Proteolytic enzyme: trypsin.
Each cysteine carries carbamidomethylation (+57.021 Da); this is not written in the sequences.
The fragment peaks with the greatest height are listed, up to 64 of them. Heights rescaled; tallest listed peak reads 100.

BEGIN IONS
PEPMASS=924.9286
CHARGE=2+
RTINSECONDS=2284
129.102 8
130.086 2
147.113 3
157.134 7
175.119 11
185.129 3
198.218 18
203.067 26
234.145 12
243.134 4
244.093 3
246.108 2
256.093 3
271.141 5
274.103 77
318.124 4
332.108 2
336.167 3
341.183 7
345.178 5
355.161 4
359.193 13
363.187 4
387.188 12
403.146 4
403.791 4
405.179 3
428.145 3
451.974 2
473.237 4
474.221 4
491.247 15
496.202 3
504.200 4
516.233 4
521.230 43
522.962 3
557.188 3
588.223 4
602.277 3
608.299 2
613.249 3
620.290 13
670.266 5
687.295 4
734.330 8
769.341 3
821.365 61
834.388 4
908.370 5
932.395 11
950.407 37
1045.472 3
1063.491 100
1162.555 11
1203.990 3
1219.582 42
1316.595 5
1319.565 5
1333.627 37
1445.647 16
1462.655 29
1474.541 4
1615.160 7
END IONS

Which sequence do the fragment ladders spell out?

Taking the precursor at m/z 924.9286 with its charge of 2+, we get a neutral mass of 1847.843 Da.

y series, read from the C-terminus, starting from water plus a proton (19.018):
y1 147.113: +128.095 = K
y2 234.145: +87.032 = S
y3 363.187: +129.042 = E
y4 491.247: +128.060 = Q
y5 620.290: +129.043 = E
y6 734.330: +114.040 = N
y7 821.365: +87.035 = S
y8 950.407: +129.042 = E
y9 1063.491: +113.084 = L/I
y10 1162.555: +99.064 = V
y11 1219.582: +57.027 = G
y12 1333.627: +114.045 = N
y13 1462.655: +129.028 = E
Mass difference, last y ion to MH+: 386.19 = a gap that this step does not resolve

Take a proton (1.007) as the start and read the b series from the N-terminus:
b2 203.067: +202.060 = a gap that could be A + M, or D + S
b3 274.103: +71.036 = A
b4 387.188: +113.085 = L/I
b5 516.233: +129.045 = E
b7 687.295: +171.062 = a gap that could be G + N

Together the steps give <gap 202.060>ALENGVLESNEQESK, with each open stretch written as its mass. L is written for L/I.

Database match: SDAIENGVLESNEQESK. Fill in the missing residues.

SD weighs 202.059, for the gap of 202.060.
Whole peptide: calculated 1847.838 Da, measured 1847.843.

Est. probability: 99%
Peak assignments:
ion	m/z
y1 +K	147.113
y2 +S	234.145
y3 +E	363.187
y4 +Q	491.247
y5 +E	620.290
y6 +N	734.330
y7 +S	821.365
y8 +E	950.407
y9 +L	1063.491
y10 +V	1162.555
y11 +G	1219.582
y12 +N	1333.627
y13 +E	1462.655
b2 +SD	203.067
b3 +A	274.103
b4 +I	387.188
b5 +E	516.233
b7 +NG	687.295
y1-H2O	129.102
y1-NH3	130.086
y3-H2O	345.178
y4-H2O	473.237
y4-NH3	474.221
y5-H2O	602.277
y8-H2O	932.395
y9-H2O	1045.472
y12-NH3	1316.595
y13-NH3	1445.647
b3-H2O	256.093
b6-NH3	613.249
b7-NH3	670.266
b8-NH3	769.341
a3	246.108
a4	359.193
int(AI-CO)	157.134
int(AI)	185.129
int(IE)	243.134
int(EN)	244.093
int(NGV)	271.141